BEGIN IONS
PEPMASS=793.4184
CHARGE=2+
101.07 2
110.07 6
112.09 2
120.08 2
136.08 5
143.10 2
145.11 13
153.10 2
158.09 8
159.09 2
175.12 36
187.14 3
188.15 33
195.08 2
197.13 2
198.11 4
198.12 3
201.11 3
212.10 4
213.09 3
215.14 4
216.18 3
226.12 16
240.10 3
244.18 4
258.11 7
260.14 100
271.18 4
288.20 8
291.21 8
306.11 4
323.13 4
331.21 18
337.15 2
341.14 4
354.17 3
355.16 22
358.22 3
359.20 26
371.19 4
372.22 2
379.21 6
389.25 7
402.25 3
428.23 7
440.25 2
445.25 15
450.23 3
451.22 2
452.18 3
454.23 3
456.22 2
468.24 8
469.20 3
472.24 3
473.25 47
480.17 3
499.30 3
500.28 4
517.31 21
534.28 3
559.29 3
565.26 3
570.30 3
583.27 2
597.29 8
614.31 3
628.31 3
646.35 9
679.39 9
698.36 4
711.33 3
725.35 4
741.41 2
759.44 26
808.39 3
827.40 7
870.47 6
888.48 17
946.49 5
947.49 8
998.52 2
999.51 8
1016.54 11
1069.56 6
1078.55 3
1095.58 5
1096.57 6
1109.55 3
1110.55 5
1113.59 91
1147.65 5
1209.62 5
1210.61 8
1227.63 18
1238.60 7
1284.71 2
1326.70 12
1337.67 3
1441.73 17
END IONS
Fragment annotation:
y1 +R: 175.12
y2 +I: 288.20
y3 +T: 389.25
y4 +Q: 517.31
y5 +E: 646.35
y6 +L: 759.44
y7 +E: 888.48
y8 +Q: 1016.54
y9 +P: 1113.59
y10 +N: 1227.63
y11 +V: 1326.70
b1 +[+144.1021]-D: 260.14
b2 +V: 359.20
b3 +N: 473.25
b4 +P: 570.30
b5 +Q: 698.36
b6 +E: 827.40
y1-NH3: 158.09
y2-NH3: 271.18
y3-NH3: 372.22
y4-H2O: 499.30
y4-NH3: 500.28
y7-H2O: 870.47
y8-H2O: 998.52
y8-NH3: 999.51
y9-H2O: 1095.58
y9-NH3: 1096.57
y10-H2O: 1209.62
y10-NH3: 1210.61
b3-NH3: 456.22
a2: 331.21
a3: 445.25
int TI-CO: 187.14
int TI-H2O: 197.13
int PQ-CO: 198.12
int NP: 212.10
int TI: 215.14
int PQ: 226.12
int QE-H2O: 240.10
int QE: 258.11
int PQE-H2O: 337.15
int PQE: 355.16
int QEL: 371.19
int PQEL: 468.24
int NPQE: 469.20
int LEQT: 472.24
int PQELE: 597.29
int PQELEQ: 725.35
immonium Q: 101.07
immonium R-NH3: 112.09
tag ion: 145.11
Plausible peptides: {"[+144.1021]-DVNPQELEQTIR": "very high, 99%"}
Chemical formula: C64[13C]3H112N19[15N]O24
Precursor mass error: -0.4 ppm
Intensity explained: 74%
Backbone bonds with an ion: 11 of 11
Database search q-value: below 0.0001
Protein match: Dynein axonemal intermediate chain 2 (Dnai2, A2AC93)
Residues: 84-95
Taxon: Mus musculus
Neutral mass: 1584.822 Da

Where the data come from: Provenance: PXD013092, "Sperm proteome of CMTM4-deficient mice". Sample species: Mus musculus. Conditions of this sample: material: sperm; itraq mix: Cmtm4 knockout and wild type. The digestion used trypsin. Instrument for these spectra: Q Exactive.